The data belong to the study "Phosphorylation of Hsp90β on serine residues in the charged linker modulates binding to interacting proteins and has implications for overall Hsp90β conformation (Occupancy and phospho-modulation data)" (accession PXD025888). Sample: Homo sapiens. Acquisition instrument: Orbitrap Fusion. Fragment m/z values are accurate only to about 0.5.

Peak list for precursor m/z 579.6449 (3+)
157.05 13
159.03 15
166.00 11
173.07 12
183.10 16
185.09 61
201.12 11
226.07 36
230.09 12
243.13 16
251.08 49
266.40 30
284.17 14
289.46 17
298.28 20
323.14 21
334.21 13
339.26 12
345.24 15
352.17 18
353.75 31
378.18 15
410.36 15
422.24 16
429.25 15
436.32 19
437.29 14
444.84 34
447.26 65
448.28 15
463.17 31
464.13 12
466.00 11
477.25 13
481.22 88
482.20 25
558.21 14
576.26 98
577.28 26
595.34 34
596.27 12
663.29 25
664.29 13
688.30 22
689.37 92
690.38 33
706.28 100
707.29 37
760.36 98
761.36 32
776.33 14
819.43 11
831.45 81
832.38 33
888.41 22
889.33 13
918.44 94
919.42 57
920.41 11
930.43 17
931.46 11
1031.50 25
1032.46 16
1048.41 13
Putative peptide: IHTEPQLSAALEYVR(+10), confident
Modifications: a heavy SILAC label on R15
Formula: C71[13C]6H123N17[15N]4O24
Error: -0.2 ppm
Organism: Homo sapiens
Measured neutral mass: 1735.913 Da
Assigned peaks: y1 = 185.09, b2 = 251.08, y2 = 284.17, b3-H2O = 334.21, b3 = 352.17, b6(2+) = 353.75, b7(2+) = 410.36, y3-H2O = 429.25, b8-H2O(2+) = 444.84, y3 = 447.26, y3 iso1 = 448.28, b4-H2O = 463.17, b4-H2O iso1 = 464.13, b4 = 481.22, b4 iso1 = 482.20, y4-H2O = 558.21, y4 = 576.26, y4 iso1 = 577.28, b6-H2O = 688.30, y5 = 689.37, y5 iso1 = 690.38, b6 = 706.28, b6 iso1 = 707.29, y6 = 760.36, y6 iso1 = 761.36, b7 = 819.43, y7 = 831.45, y7 iso1 = 832.38, b8-H2O = 888.41, b8-H2O iso1 = 889.33, y8 = 918.44, y8 iso1 = 919.42, y9 = 1031.50, y9 iso1 = 1032.46, b10 = 1048.41